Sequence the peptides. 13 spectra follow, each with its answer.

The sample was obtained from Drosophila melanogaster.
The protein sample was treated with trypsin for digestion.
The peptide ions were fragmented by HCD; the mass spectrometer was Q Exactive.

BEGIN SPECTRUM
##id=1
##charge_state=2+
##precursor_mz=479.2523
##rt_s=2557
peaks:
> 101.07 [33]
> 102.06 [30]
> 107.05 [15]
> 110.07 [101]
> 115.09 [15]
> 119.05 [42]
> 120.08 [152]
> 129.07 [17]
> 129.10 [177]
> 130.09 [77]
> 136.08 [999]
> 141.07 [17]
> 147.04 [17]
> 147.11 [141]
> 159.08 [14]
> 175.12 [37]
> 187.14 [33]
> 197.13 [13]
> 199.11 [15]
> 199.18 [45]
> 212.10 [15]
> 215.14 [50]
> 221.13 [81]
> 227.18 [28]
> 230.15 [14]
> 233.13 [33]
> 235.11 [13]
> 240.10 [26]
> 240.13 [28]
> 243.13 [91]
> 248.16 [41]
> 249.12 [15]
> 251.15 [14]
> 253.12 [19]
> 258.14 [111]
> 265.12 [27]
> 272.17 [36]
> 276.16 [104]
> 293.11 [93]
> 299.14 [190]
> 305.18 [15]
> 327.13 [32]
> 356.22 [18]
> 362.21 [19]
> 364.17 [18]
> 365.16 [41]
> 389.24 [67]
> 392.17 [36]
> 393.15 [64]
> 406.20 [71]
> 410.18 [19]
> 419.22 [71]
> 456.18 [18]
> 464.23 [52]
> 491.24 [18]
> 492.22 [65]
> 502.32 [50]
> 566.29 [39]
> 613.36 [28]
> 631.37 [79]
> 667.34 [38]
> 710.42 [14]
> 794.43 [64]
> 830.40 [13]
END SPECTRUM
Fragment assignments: y_1 +K 147.11 | y_2 +E 276.16 | y_3 +I 389.24 | y_4 +L 502.32 | y_5 +E 631.37 | y_6 +Y 794.43 | b_2 +YY 327.13 | b_3 +E 456.18 | y_1-H2O 129.10 | y_1-NH3 130.09 | y_2-H2O 258.14 | y_5-H2O 613.36 | a_2 299.14 | int LI-CO 199.18 | int EL-CO 215.14 | int LI 227.18 | int EL 243.13 | int YE-CO 265.12 | int YE 293.11 | int ELI 356.22 | int YEL 406.20 | immonium E 102.06 | immonium Y 136.08
Candidate: YYELIEK, confident, 99%

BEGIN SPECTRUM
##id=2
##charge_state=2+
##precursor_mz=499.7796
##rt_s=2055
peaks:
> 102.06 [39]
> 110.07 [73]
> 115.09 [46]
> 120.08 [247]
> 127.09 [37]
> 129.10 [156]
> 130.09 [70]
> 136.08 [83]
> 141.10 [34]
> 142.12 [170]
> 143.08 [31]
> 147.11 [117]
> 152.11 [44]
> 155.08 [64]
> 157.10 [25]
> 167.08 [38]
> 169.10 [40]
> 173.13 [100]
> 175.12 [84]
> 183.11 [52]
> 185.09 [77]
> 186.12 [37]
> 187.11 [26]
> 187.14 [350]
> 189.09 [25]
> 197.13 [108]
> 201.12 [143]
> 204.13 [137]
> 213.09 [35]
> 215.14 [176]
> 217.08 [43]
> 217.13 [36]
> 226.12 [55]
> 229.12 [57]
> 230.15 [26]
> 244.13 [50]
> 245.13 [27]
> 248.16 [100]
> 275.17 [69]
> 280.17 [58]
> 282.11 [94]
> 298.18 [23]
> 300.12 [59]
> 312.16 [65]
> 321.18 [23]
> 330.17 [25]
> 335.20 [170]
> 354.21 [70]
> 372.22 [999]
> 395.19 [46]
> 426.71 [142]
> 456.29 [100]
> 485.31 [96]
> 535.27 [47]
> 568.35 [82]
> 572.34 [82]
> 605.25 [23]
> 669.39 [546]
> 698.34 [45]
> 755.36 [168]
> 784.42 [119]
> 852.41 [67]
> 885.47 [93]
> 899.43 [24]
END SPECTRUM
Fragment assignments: y_1 +K 147.11 | y_2 +G 204.13 | y_3 +A 275.17 | y_4 +P 372.22 | y_5 +L 485.31 | y_6 +S 572.34 | y_7 +P 669.39 | y_7^2 335.20 | y_8 +D 784.42 | y_9 +T 885.47 | b_2 +IT 215.14 | b_3 +D 330.17 | y_1-H2O 129.10 | y_1-NH3 130.09 | y_2-H2O 186.12 | y_2-NH3 187.11 | y_4-H2O 354.21 | b_2-H2O 197.13 | b_3-H2O 312.16 | a_2 187.14 | int PA-CO 141.10 | int PS-CO 157.10 | int PS-H2O 167.08 | int PA 169.10 | int SL-CO 173.13 | int SL-H2O 183.11 | int PS 185.09 | int TD-CO 189.09 | int SL 201.12 | int DP 213.09 | int TD 217.08 | int PAG 226.12 | int PSL-H2O 280.17 | int DPS-H2O 282.11 | int PSL 298.18 | int DPS 300.12
Candidate: ITDPSLPAGK, confident, 99%

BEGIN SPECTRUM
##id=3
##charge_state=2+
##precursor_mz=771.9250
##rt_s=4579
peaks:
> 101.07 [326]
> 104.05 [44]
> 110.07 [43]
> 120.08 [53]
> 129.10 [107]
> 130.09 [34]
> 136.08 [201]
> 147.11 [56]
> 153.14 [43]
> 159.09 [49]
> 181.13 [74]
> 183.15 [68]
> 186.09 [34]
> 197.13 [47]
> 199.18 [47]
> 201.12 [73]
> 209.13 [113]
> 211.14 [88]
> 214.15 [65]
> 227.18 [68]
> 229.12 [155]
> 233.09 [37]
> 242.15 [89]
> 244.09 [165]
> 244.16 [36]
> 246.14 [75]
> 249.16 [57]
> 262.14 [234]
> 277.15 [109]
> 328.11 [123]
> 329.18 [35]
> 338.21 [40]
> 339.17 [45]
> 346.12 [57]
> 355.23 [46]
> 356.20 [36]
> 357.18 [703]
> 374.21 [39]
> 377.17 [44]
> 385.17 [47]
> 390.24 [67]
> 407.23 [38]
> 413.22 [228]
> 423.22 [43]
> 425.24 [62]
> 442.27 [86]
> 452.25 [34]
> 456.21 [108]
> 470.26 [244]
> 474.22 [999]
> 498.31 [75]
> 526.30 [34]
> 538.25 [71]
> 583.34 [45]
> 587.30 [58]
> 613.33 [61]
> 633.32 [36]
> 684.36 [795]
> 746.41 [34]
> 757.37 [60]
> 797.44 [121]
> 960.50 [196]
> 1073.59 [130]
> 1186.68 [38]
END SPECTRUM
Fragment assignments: y_1 +K 147.11 | y_2 +D 262.14 | y_3 +D 377.17 | y_4 +P 474.22 | y_5 +L 587.30 | y_6 +P 684.36 | y_7 +I 797.44 | y_8 +Y 960.50 | y_9 +I 1073.59 | y_10 +L 1186.68 | b_2 +LD 229.12 | b_3 +Q 357.18 | b_4 +L 470.26 | b_5 +I 583.34 | b_6 +Y 746.41 | y_1-H2O 129.10 | y_1-NH3 130.09 | y_4-H2O 456.21 | b_3-H2O 339.17 | b_4-H2O 452.25 | a_2 201.12 | a_3 329.18 | a_4 442.27 | int IP-CO 183.15 | int LI-CO 199.18 | int IP 211.14 | int QL-CO 214.15 | int LI 227.18 | int QL 242.15 | int DQ 244.09 | int IY-CO 249.16 | int IY 277.15 | int PDD 328.11 | int QLI 355.23 | int YIP 374.21 | int LIY 390.24 | int PLPD 423.22 | int PLPDD 538.25 | immonium Q 101.07 | immonium Y 136.08
Candidate: LDQLIYIPLPDDK, confident, 99%

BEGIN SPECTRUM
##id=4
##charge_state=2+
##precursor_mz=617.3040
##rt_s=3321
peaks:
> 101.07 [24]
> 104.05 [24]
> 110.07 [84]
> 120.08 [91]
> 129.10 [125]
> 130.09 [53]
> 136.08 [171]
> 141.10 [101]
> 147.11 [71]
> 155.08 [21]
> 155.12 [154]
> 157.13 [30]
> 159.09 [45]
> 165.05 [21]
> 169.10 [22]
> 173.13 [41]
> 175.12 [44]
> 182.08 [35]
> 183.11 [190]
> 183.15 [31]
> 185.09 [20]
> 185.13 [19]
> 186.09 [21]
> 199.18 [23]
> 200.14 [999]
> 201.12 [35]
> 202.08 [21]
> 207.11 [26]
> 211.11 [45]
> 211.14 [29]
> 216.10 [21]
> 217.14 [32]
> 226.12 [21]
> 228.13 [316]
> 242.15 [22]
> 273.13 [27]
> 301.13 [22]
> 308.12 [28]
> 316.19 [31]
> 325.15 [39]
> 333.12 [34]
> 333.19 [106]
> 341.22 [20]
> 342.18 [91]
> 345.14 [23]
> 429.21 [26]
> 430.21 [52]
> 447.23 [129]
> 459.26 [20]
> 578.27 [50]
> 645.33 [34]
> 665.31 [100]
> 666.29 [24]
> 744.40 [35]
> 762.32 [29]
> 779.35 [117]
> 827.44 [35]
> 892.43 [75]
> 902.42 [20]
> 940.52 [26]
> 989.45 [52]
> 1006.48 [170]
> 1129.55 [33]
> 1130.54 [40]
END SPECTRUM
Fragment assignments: y_1 +K 147.11 | y_2 +W 333.19 | y_3 +N 447.23 | y_4 +M 578.27 | y_5 +S 665.31 | y_6 +N 779.35 | y_7 +L 892.43 | y_8 +N 1006.48 | b_2 +NI 228.13 | b_3 +N 342.18 | y_1-H2O 129.10 | y_1-NH3 130.09 | y_3-NH3 430.21 | y_6-NH3 762.32 | y_8-NH3 989.45 | b_2-NH3 211.11 | b_3-NH3 325.15 | a_2 200.14 | int NS 202.08 | int NW-CO 273.13 | int NW 301.13 | int NSM 333.12 | int INL 341.22 | int NLNS 429.21 | immonium M 104.05 | immonium W 159.09
Candidate: NINLNSMNWK, confident, 99%

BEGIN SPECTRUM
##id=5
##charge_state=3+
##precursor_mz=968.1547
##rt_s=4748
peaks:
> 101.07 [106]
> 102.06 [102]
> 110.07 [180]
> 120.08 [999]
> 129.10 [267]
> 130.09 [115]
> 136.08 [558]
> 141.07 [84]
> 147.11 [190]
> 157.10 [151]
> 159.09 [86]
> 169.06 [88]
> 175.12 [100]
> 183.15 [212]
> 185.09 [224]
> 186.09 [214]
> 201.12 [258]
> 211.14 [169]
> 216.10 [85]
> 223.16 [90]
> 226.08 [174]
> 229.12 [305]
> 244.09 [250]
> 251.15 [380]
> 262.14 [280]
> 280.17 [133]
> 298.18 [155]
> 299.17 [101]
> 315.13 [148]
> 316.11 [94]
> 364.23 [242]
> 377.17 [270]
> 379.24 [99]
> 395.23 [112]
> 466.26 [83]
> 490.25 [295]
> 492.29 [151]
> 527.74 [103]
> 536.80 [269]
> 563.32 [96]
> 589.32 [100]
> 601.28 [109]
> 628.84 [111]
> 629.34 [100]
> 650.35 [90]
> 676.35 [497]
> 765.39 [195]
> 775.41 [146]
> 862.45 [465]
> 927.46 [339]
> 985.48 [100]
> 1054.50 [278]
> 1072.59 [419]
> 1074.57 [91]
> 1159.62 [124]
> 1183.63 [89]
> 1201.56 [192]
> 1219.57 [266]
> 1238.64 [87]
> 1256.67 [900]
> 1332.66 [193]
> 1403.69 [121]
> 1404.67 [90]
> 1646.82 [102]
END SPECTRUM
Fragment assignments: y_1 +K 147.11 | y_2 +D 262.14 | y_3 +D 377.17 | y_4 +I 490.25 | y_5 +V 589.32 | y_6 +S 676.35 | y_7 +V 775.41 | y_8 +S 862.45 | y_10 +PL 1072.59 | y_10^2 536.80 | y_11 +S 1159.62 | y_12 +P 1256.67 | y_12^2 628.84 | b_2 +LH 251.15 | b_3 +L 364.23 | b_4 +Q 492.29 | b_7 +GTD 765.39 | b_9 +YG 985.48 | b_11 +SF 1219.57 | b_12 +L 1332.66 | b_13 +A 1403.69 | y_1-H2O 129.10 | y_1-NH3 130.09 | b_10-H2O 1054.50 | b_11-H2O 1201.56 | b_11-H2O^2 601.28 | a_2 223.16 | int PS-CO 157.10 | int PL-CO 183.15 | int PS 185.09 | int QG 186.09 | int LS 201.12 | int PL 211.14 | int NE-CO 216.10 | int NE-H2O 226.08 | int ID 229.12 | int NE 244.09 | int SPL-H2O 280.17 | int SPL 298.18 | int LQG 299.17 | int ANE 315.13 | int PSPL 395.23 | immonium Q 101.07 | immonium E 102.06 | immonium H 110.07 | immonium F 120.08 | immonium Y 136.08
Candidate: LHLQGTDYGSFLANEPSPLSVSVIDDK, confident, 99%

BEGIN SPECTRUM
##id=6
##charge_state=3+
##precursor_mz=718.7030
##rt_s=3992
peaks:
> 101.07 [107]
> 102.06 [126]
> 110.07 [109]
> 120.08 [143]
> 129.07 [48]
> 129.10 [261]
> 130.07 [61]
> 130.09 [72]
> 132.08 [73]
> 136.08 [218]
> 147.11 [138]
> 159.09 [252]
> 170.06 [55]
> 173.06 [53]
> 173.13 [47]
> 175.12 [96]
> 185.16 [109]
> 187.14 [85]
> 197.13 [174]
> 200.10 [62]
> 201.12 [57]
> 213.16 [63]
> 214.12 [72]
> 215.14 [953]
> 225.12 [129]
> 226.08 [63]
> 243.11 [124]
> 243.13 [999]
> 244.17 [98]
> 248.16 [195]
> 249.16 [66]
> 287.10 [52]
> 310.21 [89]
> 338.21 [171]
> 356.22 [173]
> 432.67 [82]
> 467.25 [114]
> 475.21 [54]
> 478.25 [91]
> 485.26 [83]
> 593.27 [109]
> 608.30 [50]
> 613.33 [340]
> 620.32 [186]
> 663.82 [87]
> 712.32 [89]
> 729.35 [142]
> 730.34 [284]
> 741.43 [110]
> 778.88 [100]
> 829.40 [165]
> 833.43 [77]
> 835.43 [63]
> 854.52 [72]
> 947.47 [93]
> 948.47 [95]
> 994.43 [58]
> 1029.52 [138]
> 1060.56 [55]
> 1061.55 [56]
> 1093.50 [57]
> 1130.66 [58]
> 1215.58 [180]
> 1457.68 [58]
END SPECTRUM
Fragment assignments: y_1 +K 147.11 | y_2 +T 248.16 | y_4 +TE 478.25 | y_5 +D 593.27 | y_6 +H 730.34 | y_7 +V 829.40 | y_9 +SI 1029.52 | y_11 +GE 1215.58 | y_11^2 608.30 | y_13 +NQ 1457.68 | y_13^2 729.35 | y_14^2 +V 778.88 | y_15^2 +I 835.43 | b_2 +EL 243.13 | b_3 +I 356.22 | b_4 +E 485.26 | y_1-H2O 129.10 | y_1-NH3 130.09 | y_6-H2O 712.32 | y_12-NH3^2 663.82 | y_17-H2O^2 947.47 | b_2-H2O 225.12 | b_3-H2O 338.21 | b_4-H2O 467.25 | a_1 102.06 | a_2 215.14 | int SI-CO 173.13 | int IV-CO 185.16 | int SI 201.12 | int IV 213.16 | int VN 214.12 | int NQ 243.11 | immonium Q 101.07 | immonium H 110.07
Candidate: ELIEIVNQGESIVHDTETK, confident, 99%

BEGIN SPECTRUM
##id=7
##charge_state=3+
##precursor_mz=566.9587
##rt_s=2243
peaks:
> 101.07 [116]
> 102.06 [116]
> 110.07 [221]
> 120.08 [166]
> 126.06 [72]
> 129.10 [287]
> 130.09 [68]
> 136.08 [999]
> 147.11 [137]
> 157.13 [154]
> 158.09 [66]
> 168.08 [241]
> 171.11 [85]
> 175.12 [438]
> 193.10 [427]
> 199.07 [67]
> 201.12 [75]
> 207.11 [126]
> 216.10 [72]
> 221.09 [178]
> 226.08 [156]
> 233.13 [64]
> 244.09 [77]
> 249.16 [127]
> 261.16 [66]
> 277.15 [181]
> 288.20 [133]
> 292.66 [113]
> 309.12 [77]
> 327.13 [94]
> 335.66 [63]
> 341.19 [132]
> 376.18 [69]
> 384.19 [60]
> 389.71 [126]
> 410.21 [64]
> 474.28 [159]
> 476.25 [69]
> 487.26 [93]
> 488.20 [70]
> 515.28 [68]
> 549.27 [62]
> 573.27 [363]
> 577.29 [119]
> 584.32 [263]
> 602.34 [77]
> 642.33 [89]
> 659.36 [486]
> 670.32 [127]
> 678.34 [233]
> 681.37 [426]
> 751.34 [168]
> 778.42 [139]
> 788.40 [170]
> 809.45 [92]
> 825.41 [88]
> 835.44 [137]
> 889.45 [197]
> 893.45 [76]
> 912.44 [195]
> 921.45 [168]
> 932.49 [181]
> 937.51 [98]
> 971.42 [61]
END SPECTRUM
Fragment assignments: y_1 +R 175.12 | y_4 +PSQ 487.26 | y_5 +P 584.32 | y_5^2 292.66 | y_6 +P 681.37 | y_6^2 341.19 | y_7 +P 778.42 | y_7^2 389.71 | y_8 +G 835.44 | y_9 +P 932.49 | y_10^2 +P 515.28 | b_6 573.27 | b_7 +P 670.32 | b_10 +PPG 921.45 | y_1-NH3 158.09 | a_2 233.13 | a_10 893.45 | int TGG 216.10 | int PPSQ 410.21 | immonium Q 101.07 | immonium Y 136.08
Candidate: YPPTGGPPPGPPPPSQR, confident, 99%

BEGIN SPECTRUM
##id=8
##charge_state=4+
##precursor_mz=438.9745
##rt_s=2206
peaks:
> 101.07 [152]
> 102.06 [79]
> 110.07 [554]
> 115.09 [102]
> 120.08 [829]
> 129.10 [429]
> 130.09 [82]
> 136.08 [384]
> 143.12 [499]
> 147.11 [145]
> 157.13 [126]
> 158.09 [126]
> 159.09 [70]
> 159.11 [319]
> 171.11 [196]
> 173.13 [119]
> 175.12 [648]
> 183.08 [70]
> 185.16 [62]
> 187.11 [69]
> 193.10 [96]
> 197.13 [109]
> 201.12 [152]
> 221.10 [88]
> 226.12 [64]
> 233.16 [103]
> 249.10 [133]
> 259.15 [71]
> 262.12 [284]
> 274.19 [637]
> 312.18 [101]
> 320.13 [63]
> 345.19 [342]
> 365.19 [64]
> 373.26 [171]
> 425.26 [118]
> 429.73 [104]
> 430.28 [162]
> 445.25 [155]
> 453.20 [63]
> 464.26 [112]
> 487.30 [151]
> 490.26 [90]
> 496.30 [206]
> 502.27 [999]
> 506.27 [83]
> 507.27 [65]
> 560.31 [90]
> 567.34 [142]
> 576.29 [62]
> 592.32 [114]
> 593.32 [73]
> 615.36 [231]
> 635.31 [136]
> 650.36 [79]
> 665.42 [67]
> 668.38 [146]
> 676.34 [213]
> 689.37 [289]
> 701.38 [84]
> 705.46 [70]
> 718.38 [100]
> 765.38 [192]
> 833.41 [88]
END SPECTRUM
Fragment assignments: y_1 +R 175.12 | y_2 +V 274.19 | y_3 +V 373.26 | y_4 +G 430.28 | y_5 +G 487.30 | y_8 +GSS 718.38 | y_9 +D 833.41 | b_2 +AV 171.11 | b_5 +QHA 507.27 | y_1-NH3 158.09 | a_2 143.12 | immonium Q 101.07 | immonium H 110.07 | immonium Y 136.08
Candidate: AVQHAIYHDGSSGGVVR, confident, 99%

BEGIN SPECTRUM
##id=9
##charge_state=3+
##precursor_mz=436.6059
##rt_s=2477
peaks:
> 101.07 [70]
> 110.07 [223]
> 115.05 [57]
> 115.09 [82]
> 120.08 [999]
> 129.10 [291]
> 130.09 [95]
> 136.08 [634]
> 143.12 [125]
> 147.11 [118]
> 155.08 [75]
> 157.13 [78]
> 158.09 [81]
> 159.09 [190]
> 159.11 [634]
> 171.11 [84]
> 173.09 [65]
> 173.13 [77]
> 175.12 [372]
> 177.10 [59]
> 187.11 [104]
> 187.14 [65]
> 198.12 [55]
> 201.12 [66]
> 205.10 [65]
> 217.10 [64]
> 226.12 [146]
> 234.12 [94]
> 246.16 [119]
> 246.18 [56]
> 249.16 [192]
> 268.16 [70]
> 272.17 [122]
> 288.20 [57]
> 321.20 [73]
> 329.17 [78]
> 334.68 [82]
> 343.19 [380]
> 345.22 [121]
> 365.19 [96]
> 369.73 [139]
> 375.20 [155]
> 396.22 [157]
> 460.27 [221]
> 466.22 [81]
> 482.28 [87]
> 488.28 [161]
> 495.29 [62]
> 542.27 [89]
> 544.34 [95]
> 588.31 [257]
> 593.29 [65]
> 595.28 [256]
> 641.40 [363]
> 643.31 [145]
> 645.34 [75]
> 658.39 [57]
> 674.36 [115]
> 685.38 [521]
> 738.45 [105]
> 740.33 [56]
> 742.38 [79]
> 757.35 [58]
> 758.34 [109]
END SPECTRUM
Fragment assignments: y_1 +K 147.11 | y_2 +V 246.18 | y_5 +GLQ 544.34 | y_6 +P 641.40 | y_6^2 321.20 | y_7 +P 738.45 | y_7^2 369.73 | y_1-H2O 129.10 | y_1-NH3 130.09 | immonium Q 101.07
Candidate: IKQSLPPGLQVK, fairly confident, 90%

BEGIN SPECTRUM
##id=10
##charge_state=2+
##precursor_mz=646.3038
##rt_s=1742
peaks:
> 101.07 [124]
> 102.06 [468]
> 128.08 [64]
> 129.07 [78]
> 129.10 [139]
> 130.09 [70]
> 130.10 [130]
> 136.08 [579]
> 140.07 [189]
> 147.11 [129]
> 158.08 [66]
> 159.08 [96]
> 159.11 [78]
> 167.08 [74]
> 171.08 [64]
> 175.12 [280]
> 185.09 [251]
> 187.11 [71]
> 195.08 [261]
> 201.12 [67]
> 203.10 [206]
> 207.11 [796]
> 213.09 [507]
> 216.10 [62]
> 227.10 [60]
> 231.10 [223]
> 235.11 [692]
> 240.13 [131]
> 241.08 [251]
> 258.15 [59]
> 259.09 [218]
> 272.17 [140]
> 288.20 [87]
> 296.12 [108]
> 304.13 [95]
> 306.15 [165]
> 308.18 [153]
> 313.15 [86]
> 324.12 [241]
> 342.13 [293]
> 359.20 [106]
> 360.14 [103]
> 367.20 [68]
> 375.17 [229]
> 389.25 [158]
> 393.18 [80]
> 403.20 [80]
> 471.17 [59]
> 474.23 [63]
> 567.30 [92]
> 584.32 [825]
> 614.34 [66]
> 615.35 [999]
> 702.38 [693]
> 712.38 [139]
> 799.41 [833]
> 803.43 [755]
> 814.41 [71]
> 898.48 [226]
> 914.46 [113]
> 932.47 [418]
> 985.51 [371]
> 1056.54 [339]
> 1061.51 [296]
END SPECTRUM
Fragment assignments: y_1 +R 175.12 | y_2 +L 288.20 | y_3 +T 389.25 | y_5 +PE 615.35 | y_5^2 308.18 | y_6 +S 702.38 | y_7 +T 803.43 | y_8 +E 932.47 | y_9 +E 1061.51 | b_2 +ET 231.10 | b_3 +E 360.14 | y_8-H2O 914.46 | b_2-H2O 213.09 | b_3-H2O 342.13 | b_4-H2O 471.17 | a_1 102.06 | a_2 203.10
Candidate: ETEETSPETLR, confident, 99%

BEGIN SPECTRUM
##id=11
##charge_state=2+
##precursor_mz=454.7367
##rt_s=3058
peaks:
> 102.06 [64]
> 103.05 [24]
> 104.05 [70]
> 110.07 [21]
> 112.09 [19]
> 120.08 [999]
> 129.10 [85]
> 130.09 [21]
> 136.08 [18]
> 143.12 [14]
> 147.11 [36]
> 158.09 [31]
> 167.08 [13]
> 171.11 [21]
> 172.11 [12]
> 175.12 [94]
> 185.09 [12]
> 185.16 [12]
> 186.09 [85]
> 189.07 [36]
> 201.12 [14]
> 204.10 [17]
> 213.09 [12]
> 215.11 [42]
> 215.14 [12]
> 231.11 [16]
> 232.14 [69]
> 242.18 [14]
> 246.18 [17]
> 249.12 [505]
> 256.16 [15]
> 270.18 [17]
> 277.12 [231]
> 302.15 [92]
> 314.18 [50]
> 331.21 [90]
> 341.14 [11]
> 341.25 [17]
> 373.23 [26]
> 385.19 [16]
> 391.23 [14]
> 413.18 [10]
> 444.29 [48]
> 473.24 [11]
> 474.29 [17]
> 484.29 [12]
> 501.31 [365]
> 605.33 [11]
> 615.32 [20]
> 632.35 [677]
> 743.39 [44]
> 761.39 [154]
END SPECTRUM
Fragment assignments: y_1 +R 175.12 | y_2 +G 232.14 | y_3 +V 331.21 | y_4 +L 444.29 | y_5 +G 501.31 | y_6 +M 632.35 | y_7 +E 761.39 | b_2 +FE 277.12 | y_1-NH3 158.09 | y_2-NH3 215.11 | y_3-NH3 314.18 | y_5-NH3 484.29 | y_6-NH3 615.32 | y_7-H2O 743.39 | a_2 249.12 | int GL-CO 143.12 | int GL 171.11 | int MG 189.07 | int GLV 270.18 | int MGL 302.15 | immonium E 102.06 | immonium M 104.05 | immonium R-NH3 112.09 | immonium F 120.08
Candidate: FEMGLVGR, confident, 99%

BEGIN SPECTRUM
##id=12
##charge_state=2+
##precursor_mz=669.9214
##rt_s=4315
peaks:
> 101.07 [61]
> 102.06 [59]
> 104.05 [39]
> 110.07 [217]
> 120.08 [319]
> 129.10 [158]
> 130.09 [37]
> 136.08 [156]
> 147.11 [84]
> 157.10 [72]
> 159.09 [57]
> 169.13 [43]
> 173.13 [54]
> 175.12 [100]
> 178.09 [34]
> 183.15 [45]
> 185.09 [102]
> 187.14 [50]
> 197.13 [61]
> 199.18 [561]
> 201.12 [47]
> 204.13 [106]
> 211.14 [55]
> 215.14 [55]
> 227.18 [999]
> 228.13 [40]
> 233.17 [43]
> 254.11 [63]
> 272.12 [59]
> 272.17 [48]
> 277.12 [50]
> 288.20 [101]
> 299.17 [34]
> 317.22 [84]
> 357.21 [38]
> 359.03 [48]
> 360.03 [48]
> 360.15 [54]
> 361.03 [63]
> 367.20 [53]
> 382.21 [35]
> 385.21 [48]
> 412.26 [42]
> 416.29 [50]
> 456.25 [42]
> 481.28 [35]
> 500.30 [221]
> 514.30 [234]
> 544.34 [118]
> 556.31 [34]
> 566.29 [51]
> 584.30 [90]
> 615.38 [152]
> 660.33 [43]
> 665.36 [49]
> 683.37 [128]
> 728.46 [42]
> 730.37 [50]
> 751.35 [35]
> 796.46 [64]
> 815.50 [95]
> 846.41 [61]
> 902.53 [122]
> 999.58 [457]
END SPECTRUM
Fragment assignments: y_1 +K 147.11 | y_2 +G 204.13 | y_3 +I 317.22 | y_4 +V 416.29 | y_6 +GA 544.34 | y_7 +A 615.38 | y_8 +I 728.46 | y_9 +S 815.50 | y_10 +S 902.53 | y_11 +P 999.58 | y_11^2 500.30 | b_2 +IL 227.18 | y_1-H2O 129.10 | y_1-NH3 130.09 | a_2 199.18 | int PS-CO 157.10 | int SI-CO 173.13 | int IP-CO 183.15 | int PS 185.09 | int SI 201.12 | int IP 211.14 | int GAV 228.13 | int PSS-H2O 254.11 | int PSS 272.12 | int AGAV 299.17 | int IPSS 385.21 | int PSSIA 456.25
Candidate: ILIPSSIAGAVIGK, confident, 99%

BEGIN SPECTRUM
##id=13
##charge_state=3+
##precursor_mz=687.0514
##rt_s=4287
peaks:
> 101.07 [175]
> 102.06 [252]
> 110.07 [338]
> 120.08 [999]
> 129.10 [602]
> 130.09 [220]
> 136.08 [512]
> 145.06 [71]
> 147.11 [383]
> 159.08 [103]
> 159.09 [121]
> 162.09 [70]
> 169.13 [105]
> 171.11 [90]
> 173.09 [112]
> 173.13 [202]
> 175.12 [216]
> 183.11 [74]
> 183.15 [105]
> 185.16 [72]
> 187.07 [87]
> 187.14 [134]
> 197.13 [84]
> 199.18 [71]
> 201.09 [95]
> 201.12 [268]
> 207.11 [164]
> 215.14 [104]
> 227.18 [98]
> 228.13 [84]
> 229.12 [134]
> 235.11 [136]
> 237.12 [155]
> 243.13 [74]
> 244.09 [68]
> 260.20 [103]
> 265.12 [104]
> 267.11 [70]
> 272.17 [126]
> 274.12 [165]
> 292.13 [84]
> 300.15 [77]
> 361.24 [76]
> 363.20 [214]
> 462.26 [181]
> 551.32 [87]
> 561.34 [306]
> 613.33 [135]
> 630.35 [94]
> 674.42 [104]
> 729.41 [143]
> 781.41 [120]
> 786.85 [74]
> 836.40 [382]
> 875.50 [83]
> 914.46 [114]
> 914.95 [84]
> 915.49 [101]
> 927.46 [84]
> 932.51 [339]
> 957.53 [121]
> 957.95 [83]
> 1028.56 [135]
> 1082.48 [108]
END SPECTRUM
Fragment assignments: y_1 +R 175.12 | y_3 +ST 363.20 | y_4 +V 462.26 | y_5 +V 561.34 | y_6 +I 674.42 | y_8 +SN 875.50 | y_9 +G 932.51 | b_6 630.35 | b_7 +V 729.41 | b_9 +LD 957.53 | b_10 +A 1028.56 | y_5-H2O^2 272.17 | y_9-NH3 915.49 | b_6-NH3 613.33 | int AVG 228.13 | int LDA 300.15
Candidate: KVSSIDVLDAVGSNIVVSTR, confident, 99%